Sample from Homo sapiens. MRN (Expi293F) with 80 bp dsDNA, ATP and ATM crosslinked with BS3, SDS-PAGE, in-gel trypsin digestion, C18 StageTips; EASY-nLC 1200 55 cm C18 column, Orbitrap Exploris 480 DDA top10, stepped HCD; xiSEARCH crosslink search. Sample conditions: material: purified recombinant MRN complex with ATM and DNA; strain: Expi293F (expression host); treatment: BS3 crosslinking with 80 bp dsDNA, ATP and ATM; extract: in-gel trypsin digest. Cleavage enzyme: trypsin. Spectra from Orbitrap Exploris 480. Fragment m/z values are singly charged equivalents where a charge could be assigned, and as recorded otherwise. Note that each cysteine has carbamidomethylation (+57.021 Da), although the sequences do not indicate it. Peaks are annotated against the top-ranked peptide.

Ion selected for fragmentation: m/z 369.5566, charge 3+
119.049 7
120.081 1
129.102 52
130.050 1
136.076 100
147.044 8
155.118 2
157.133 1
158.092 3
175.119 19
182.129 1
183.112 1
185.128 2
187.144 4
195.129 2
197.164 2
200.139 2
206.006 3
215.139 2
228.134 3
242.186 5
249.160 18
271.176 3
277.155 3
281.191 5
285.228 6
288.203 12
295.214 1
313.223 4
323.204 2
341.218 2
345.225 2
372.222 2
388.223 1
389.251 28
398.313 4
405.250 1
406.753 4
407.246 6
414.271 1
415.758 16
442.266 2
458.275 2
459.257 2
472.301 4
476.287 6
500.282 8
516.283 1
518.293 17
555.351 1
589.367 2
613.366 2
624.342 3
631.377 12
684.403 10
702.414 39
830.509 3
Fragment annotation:
175.119	y1
288.203	y2
389.251	y3
195.129	y3++
518.293	y4
631.377	y5
702.414	y6
830.509	y7
415.758	y7++
472.301	y8++
277.155	b2
405.250	b3
476.287	b4
589.367	b5
158.092	y1-NH3
271.176	y2-NH3
372.222	y3-NH3
500.282	y4-H2O
613.366	y5-H2O
684.403	y6-H2O
406.753	y7-H2O++
407.246	y7-NH3++
388.223	b3-NH3
458.275	b4-H2O
459.257	b4-NH3
249.160	a2
157.133	int(AL-CO)
185.128	int(AL)
187.144	int(TL-CO)
200.139	int(KA)
215.139	int(TL)
242.186	int(IK)
313.223	int(IKA)
442.266	int(KALE)
136.076	imm. Y
Likeliest peptide: YIKALETLR, probability 0.99
Modified residues: none; Elemental formula: C51H87N13O14; From protein: DNA repair protein RAD50 (RAD50, Q92878); Order not fixed by the main ion series: none